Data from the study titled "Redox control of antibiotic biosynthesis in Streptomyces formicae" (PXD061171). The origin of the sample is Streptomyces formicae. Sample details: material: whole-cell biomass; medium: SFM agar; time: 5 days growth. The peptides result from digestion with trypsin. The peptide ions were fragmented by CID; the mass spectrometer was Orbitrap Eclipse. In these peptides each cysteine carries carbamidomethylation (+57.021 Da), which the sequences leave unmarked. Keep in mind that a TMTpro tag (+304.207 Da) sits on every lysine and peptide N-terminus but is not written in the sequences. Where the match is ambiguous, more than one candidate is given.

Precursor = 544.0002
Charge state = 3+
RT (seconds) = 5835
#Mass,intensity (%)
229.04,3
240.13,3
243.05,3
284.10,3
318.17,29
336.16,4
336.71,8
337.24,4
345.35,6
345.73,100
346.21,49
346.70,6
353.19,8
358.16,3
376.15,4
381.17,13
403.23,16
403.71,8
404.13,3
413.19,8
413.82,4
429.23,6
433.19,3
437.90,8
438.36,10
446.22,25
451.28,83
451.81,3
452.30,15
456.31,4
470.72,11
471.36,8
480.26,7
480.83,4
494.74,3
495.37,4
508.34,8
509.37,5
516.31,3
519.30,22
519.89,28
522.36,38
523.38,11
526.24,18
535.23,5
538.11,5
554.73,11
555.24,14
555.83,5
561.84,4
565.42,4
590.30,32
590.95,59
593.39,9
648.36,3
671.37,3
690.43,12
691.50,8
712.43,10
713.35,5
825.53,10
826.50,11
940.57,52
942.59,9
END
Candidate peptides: {"FLFLDPAAK": "firm, 99%"}
Modifications: only the fixed ones | Error: +0.0 ppm | Backbone bonds with an ion: 6 of 8 | Protein: Putative DNA-binding protein (KY5_4189, A0A291QCI6) | Species: Streptomyces formicae | Neutral mass: 1628.979 Da | Order not fixed by the main ion series: L2-F3, A8-K9
Marked peaks:
int. PAA	240.13
y4++	345.73
y5++	403.23
y6-NH3++	451.28
b1	452.30
y2	522.36
y3	593.39
y4	690.43
b3	712.43
b4	825.53
b5	940.57